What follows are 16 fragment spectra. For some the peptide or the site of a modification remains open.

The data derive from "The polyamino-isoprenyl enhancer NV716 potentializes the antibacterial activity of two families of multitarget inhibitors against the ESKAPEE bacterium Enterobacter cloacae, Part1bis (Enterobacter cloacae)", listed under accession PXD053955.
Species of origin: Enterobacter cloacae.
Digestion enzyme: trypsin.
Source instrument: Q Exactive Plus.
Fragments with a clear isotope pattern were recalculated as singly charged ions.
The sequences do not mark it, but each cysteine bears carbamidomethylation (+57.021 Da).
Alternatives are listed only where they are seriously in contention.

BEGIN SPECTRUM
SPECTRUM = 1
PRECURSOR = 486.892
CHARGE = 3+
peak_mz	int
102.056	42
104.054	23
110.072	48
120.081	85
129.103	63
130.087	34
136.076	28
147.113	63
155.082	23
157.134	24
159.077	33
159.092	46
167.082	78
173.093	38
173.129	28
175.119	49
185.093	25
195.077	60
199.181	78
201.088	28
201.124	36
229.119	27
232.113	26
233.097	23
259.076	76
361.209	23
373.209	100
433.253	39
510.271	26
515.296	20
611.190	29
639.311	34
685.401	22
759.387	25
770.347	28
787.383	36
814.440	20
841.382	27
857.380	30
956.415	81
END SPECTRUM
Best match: EM(ox)LLDAMEHPEK (prob. 99%)
Modifications: oxidation on M2 | Calculated monoisotopic mass: 1457.6531 Da | Bonds covered: 7 of 11 | Measured neutral mass: 1457.654 Da
Annotation:
147.113 y1
373.209 y3
510.271 y4
639.311 y5
770.347 y6
841.382 y7
956.415 y8
129.103 y1-H2O
130.087 y1-NH3
259.076 b2-H2O
102.056 a1
104.054 M immonium
110.072 H immonium

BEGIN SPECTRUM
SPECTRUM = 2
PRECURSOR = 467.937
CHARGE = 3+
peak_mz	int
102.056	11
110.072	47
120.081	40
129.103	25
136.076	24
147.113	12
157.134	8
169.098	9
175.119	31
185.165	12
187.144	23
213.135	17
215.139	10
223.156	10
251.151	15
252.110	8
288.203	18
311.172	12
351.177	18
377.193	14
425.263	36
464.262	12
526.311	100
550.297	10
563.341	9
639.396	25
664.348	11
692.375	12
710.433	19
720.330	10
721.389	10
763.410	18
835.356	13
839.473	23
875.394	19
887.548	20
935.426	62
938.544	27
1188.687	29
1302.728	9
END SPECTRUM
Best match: VNHLVEALTHLR (prob. 99%)
Modifications: none | Calculated monoisotopic mass: 1400.7888 Da | Bonds covered: 11 of 11 | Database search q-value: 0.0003 | Measured neutral mass: 1400.789 Da
Annotation:
175.119 y1
288.203 y2
425.263 y3
213.135 y3(2+)
526.311 y4
639.396 y5
710.433 y6
839.473 y7
938.544 y8
1188.687 y10
1302.728 y11
351.177 b3
464.262 b4
692.375 b6
763.410 b7
187.144 int LT-CO
215.139 int LT
223.156 int HL-CO
251.151 int HL
252.110 int NH
102.056 E immonium
110.072 H immonium

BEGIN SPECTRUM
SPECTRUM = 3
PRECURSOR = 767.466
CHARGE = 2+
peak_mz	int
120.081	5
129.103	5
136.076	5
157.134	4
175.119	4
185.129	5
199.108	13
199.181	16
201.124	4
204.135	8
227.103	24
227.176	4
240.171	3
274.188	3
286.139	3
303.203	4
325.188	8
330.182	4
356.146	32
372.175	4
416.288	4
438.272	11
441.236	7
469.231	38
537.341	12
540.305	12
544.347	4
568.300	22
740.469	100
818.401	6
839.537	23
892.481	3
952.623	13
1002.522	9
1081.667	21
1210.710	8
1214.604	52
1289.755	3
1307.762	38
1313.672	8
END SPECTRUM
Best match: LIPEELVPVQLVGK (prob. 99%)
Modifications: none | Calculated monoisotopic mass: 1532.9178 Da | Bonds covered: 10 of 13 | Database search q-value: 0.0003 | Measured neutral mass: 1532.917 Da
Annotation:
204.135 y2
303.203 y3
416.288 y4
544.347 y5
740.469 y7
839.537 y8
952.623 y9
1081.667 y10
1210.710 y11
1307.762 y12
227.176 b2
129.103 y1-H2O
1289.755 y12-H2O
199.181 a2
199.108 int PE-CO
227.103 int PE
325.188 int PVQ
356.146 int PEE
372.175 int EEL
438.272 int PVQL
469.231 int IPEE
537.341 int PVQLV
568.300 int PEELV

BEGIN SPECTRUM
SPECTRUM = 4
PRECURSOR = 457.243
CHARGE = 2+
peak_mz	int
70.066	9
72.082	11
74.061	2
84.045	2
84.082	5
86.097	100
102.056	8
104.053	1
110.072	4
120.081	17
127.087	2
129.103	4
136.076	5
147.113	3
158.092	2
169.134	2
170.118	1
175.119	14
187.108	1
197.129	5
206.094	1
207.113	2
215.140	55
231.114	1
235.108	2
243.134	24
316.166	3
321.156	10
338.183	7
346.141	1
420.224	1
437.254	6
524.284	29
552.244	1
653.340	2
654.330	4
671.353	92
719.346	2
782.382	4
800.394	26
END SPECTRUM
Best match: LEFSVYR (prob. 99%)
Modifications: none | Calculated monoisotopic mass: 912.4705 Da | Bonds covered: 6 of 6 | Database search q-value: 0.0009 | Protein match: Succinate dehydrogenase iron-sulfur subunit (sdhB, A0A7H8UKA4) | Measured neutral mass: 912.471 Da
Annotation:
175.119 y1
338.183 y2
437.254 y3
524.284 y4
671.353 y5
800.394 y6
243.134 b2
158.092 y1-NH3
321.156 y2-NH3
420.224 y3-NH3
653.340 y5-H2O
654.330 y5-NH3
782.382 y6-H2O
215.140 a2
187.108 int SV
207.113 int FS-CO
235.108 int FS
72.082 V immonium
84.045 E-H2O immonium
86.097 L/I immonium
102.056 E immonium
120.081 F immonium
136.076 Y immonium

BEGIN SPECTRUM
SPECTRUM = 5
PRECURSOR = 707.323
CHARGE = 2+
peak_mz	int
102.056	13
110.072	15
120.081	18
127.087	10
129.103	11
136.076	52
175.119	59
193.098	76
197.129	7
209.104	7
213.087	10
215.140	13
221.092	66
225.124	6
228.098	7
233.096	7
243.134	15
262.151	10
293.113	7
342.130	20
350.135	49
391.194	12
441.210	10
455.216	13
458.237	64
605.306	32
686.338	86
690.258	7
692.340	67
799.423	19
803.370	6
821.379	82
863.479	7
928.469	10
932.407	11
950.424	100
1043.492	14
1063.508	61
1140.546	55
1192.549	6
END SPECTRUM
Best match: DGTPDELPNNWR (prob. 98%)
Modifications: none | Calculated monoisotopic mass: 1412.6321 Da | Bonds covered: 6 of 11 | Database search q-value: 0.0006 | Protein match: Alpha,alpha-phosphotrehalase (treC, A0A7H8U9P7) | Measured neutral mass: 1412.631 Da
Annotation:
175.119 y1
686.338 y5
799.423 y6
928.469 y7
1043.492 y8
1140.546 y9
342.130 int PDE
455.216 int PDEL
102.056 E immonium
Apparently also in the isolation window: GYELEESFPADR (2+), giving b2 221.092, b3 350.135, y4 458.237, y5 605.306, y6 692.340, y7 821.379, y8 950.424, y9 1063.508, y10 1192.549

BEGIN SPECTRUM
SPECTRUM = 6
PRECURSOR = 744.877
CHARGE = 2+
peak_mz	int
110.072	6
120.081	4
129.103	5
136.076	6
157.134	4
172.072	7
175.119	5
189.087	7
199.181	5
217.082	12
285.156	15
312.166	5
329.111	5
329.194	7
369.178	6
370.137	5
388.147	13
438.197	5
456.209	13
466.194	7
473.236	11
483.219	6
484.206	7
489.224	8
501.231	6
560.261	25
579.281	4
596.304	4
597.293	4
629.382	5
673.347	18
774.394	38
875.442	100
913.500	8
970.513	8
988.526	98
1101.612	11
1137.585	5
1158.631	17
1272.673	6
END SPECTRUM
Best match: SENGLLTTIACGPR (prob. 99%)
Modifications: only the fixed ones | Calculated monoisotopic mass: 1487.7402 Da | Bonds covered: 11 of 13 | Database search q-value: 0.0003 | Protein match: Glycerol kinase (glpK, A0ABD0BJI0) | Measured neutral mass: 1487.739 Da
Annotation:
175.119 y1
329.194 y3
489.224 y4
560.261 y5
673.347 y6
774.394 y7
875.442 y8
988.526 y9
1101.612 y10
1158.631 y11
1272.673 y12
217.082 b2
388.147 b4
501.231 b5
312.166 y3-NH3
970.513 y9-H2O
370.137 b4-H2O
483.219 b5-H2O
484.206 b5-NH3
596.304 b6-H2O
597.293 b6-NH3
189.087 a2
473.236 a5
172.072 int NG
285.156 int NGL

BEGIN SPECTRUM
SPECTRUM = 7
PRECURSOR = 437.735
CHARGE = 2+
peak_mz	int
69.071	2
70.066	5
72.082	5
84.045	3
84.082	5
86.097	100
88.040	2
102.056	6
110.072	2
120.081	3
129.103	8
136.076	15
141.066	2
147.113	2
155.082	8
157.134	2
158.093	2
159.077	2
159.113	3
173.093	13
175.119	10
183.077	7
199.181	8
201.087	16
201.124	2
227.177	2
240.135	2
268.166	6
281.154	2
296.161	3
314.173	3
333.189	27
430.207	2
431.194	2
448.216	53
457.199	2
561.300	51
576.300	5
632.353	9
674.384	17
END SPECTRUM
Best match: EAIIDSAR (prob. 99%)
Modifications: none | Calculated monoisotopic mass: 873.4556 Da | Bonds covered: 5 of 7 | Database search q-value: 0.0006 | Measured neutral mass: 873.455 Da
Annotation:
175.119 y1
333.189 y3
448.216 y4
561.300 y5
281.154 y5(2+)
674.384 y6
201.087 b2
314.173 b3
158.093 y1-NH3
430.207 y4-H2O
431.194 y4-NH3
183.077 b2-H2O
296.161 b3-H2O
102.056 a1
173.093 a2
141.066 int SA-H2O
159.077 int SA
199.181 int II-CO
227.177 int II
84.045 E-H2O immonium
86.097 L/I immonium
88.040 D immonium

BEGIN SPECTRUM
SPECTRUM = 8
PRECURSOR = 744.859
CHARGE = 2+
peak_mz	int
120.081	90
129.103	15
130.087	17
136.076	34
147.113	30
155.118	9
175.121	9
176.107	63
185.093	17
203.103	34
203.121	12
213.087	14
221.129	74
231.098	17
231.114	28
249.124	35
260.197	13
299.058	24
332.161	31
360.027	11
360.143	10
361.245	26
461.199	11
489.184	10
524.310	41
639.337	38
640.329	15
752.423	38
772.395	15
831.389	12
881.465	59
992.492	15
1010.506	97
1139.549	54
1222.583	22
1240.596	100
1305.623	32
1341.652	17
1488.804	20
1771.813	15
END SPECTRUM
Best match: FTTEEEIDYTIK (prob. 99%)
Modifications: none | Calculated monoisotopic mass: 1487.7032 Da | Bonds covered: 11 of 11 | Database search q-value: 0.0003 | Protein match: Cysteine desulfurase IscS (iscS, A0AA42QW76) | Measured neutral mass: 1487.703 Da
Annotation:
147.113 y1
260.197 y2
361.245 y3
524.310 y4
639.337 y5
752.423 y6
881.465 y7
1010.506 y8
1139.549 y9
1240.596 y10
1341.652 y11
249.124 b2
129.103 y1-H2O
130.087 y1-NH3
992.492 y8-H2O
1222.583 y10-H2O
231.114 b2-H2O
332.161 b3-H2O
221.129 a2
185.093 int TT-H2O
203.103 int TT
213.087 int TE-H2O
231.098 int TE
360.143 int TEE
489.184 int TEEE
120.081 F immonium
136.076 Y immonium

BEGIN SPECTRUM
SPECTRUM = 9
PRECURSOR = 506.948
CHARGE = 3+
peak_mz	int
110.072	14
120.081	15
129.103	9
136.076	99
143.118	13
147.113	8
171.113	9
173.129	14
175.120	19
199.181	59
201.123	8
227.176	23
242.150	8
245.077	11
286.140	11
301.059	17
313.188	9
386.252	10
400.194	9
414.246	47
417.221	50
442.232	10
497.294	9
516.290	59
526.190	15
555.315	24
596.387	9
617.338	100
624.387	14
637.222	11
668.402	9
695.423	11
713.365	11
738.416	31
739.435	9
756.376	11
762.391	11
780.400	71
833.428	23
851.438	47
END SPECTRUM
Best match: LLEAAGIAYTVNQR (prob. 99%)
Modifications: none | Calculated monoisotopic mass: 1517.8202 Da | Bonds covered: 8 of 13 | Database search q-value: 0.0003 | Protein match: Histidine--tRNA ligase (hisS, A0AB37VKT9) | Measured neutral mass: 1517.822 Da
Annotation:
175.120 y1
417.221 y3
516.290 y4
617.338 y5
780.400 y6
851.438 y7
227.176 b2
555.315 b6
668.402 b7
739.435 b8
400.194 y3-NH3
762.391 y6-H2O
833.428 y7-H2O
199.181 a2
143.118 int GI-CO
171.113 int GI
173.129 int TV-CO
201.123 int TV
242.150 int AGI
313.188 int AAGI
136.076 Y immonium

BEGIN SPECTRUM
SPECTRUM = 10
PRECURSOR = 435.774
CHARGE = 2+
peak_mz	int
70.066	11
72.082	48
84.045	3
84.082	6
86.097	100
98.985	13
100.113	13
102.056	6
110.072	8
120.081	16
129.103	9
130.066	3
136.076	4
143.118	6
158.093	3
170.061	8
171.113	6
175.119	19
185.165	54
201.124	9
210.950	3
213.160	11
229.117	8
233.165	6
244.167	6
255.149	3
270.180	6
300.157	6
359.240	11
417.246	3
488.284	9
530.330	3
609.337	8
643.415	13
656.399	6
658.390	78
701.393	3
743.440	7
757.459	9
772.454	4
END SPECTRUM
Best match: LVGIEIAR (prob. 99%)
Modifications: none | Calculated monoisotopic mass: 869.5335 Da | Bonds covered: 6 of 7 | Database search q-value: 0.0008 | Measured neutral mass: 869.533 Da
Annotation:
175.119 y1
359.240 y3
488.284 y4
658.390 y6
757.459 y7
213.160 b2
270.180 b3
158.093 y1-NH3
185.165 a2
143.118 int GI-CO
171.113 int GI
300.157 int GIE
72.082 V immonium
84.045 E-H2O immonium
86.097 L/I immonium
102.056 E immonium

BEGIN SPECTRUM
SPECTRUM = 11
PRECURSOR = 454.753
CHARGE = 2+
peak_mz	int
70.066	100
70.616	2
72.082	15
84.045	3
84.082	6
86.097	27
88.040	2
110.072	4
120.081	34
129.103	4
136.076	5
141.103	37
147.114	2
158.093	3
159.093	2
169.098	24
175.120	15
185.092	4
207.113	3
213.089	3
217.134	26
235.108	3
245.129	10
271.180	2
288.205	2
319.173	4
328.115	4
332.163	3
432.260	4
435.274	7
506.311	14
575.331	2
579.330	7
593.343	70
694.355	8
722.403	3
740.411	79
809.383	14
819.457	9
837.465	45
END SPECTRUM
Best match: APFSAFIR (prob. 50%) or APFSAFLR (prob. 50%)
Measured neutral mass: 907.491 Da
Annotation (top candidate):
175.120 y1
288.205 y2
435.274 y3
506.311 y4
593.343 y5
740.411 y6
837.465 y7
169.098 b2
158.093 y1-NH3
271.180 y2-NH3
575.331 y5-H2O
722.403 y6-H2O
819.457 y7-H2O
141.103 a2
207.113 int FS-CO
217.134 int PF-CO
235.108 int FS
245.129 int PF
332.163 int PFS
70.066 P immonium
86.097 L/I immonium
120.081 F immonium

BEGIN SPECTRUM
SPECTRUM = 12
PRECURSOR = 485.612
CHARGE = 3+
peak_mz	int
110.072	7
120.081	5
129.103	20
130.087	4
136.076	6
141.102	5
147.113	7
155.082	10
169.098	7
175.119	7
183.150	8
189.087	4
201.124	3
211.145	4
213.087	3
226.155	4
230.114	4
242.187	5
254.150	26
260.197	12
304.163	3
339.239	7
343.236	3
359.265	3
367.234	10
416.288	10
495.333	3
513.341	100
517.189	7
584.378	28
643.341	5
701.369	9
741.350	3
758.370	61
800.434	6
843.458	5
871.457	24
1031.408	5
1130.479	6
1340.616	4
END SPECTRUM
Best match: KITQGDDLAPGVLK (prob. 99%)
Modifications: none | Calculated monoisotopic mass: 1453.8140 Da | Bonds covered: 10 of 13 | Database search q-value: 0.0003 | Measured neutral mass: 1453.814 Da
Annotation:
147.113 y1
260.197 y2
359.265 y3
416.288 y4
513.341 y5
584.378 y6
242.187 b2
343.236 b3
643.341 b6
758.370 b7
871.457 b8
129.103 y1-H2O
130.087 y1-NH3
741.350 b7-NH3
843.458 a8
141.102 int AP-CO
155.082 int PG
169.098 int AP
230.114 int TQ
254.150 int PGV
367.234 int PGVL

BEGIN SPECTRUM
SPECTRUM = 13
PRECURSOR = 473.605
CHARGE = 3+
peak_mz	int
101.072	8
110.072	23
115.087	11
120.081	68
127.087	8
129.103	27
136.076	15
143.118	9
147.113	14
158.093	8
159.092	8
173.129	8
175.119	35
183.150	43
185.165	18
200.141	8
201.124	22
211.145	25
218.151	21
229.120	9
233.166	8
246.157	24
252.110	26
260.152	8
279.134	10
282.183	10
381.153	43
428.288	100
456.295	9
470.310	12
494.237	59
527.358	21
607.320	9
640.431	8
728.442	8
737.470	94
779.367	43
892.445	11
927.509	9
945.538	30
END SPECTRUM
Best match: NHEIIGDIVPLAK (prob. 99%)
Modifications: none | Calculated monoisotopic mass: 1417.7929 Da | Bonds covered: 9 of 12 | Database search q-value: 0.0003 | Protein match: Imidazole glycerol phosphate synthase subunit HisF (hisF, A0A2T4XWA7) | Measured neutral mass: 1417.793 Da
Annotation:
147.113 y1
218.151 y2
428.288 y4
527.358 y5
252.110 b2
381.153 b3
494.237 b4
607.320 b5
779.367 b7
129.103 y1-H2O
200.141 y2-H2O
201.124 y2-NH3
183.150 int PL-CO
211.145 int PL
229.120 int DI
282.183 int PLA
110.072 H immonium

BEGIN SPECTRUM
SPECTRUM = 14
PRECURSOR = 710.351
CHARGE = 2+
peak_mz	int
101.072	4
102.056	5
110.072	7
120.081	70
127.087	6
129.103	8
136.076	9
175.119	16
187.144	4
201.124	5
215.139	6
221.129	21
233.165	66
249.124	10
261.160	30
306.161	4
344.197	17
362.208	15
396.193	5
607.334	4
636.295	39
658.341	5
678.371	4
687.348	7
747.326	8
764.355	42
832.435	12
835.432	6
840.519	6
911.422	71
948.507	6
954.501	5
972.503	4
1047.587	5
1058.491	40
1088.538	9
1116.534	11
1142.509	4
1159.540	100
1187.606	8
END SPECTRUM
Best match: FITFFQGCLMR (prob. 99%)
Modifications: only the fixed ones | Calculated monoisotopic mass: 1418.6839 Da | Bonds covered: 7 of 10 | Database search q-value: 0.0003 | Measured neutral mass: 1418.687 Da
Annotation:
175.119 y1
306.161 y2
636.295 y5
764.355 y6
911.422 y7
1058.491 y8
1159.540 y9
261.160 b2
362.208 b3
747.326 y6-NH3
1142.509 y9-NH3
344.197 b3-H2O
233.165 a2
187.144 int IT-CO
215.139 int IT
221.129 int TF-CO
249.124 int TF
396.193 int TFF
101.072 Q immonium
120.081 F immonium

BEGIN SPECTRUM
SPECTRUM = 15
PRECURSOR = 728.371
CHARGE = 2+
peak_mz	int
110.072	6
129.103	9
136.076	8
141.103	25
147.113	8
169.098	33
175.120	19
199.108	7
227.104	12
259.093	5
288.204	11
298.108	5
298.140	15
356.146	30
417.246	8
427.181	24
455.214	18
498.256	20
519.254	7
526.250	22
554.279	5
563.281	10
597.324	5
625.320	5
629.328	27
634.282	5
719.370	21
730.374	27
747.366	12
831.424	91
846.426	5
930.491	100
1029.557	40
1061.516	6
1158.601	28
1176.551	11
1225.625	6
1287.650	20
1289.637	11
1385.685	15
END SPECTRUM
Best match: APEEVVTTPDEIR (prob. 99%)
Modifications: none | Calculated monoisotopic mass: 1454.7253 Da | Bonds covered: 10 of 12 | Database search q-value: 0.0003 | Protein match: GNAT family N-acetyltransferase (HWQ14_15950, A0A7H8UGJ8) | Measured neutral mass: 1454.727 Da
Annotation:
175.120 y1
288.204 y2
417.246 y3
629.328 y5
730.374 y6
831.424 y7
930.491 y8
1029.557 y9
1158.601 y10
1287.650 y11
169.098 b2
298.140 b3
427.181 b4
526.250 b5
625.320 b6
141.103 a2
498.256 a5
597.324 a6
719.370 precursor-H2O(2+)
199.108 int TP
227.104 int PE
259.093 int EE
356.146 int PEE
455.214 int PEEV
554.279 int PEEVV

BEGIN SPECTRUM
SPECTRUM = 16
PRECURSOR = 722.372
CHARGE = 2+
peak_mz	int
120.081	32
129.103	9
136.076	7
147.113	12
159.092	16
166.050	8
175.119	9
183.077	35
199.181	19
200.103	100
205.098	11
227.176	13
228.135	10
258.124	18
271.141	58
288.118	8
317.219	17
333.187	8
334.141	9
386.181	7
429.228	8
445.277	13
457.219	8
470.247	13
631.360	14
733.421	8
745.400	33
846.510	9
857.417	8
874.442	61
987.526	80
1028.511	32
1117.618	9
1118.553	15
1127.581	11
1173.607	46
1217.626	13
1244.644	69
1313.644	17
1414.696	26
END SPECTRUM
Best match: AQAWLENWQGLK (prob. 99%)
Modifications: none | Calculated monoisotopic mass: 1442.7306 Da | Bonds covered: 9 of 11 | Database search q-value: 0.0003 | Measured neutral mass: 1442.729 Da
Annotation:
147.113 y1
317.219 y3
445.277 y4
631.360 y5
745.400 y6
874.442 y7
987.526 y8
1173.607 y9
1244.644 y10
200.103 b2
271.141 b3
457.219 b4
129.103 y1-H2O
857.417 y7-NH3
183.077 b2-NH3
429.228 a4
258.124 int AW
386.181 int QAW
159.092 W immonium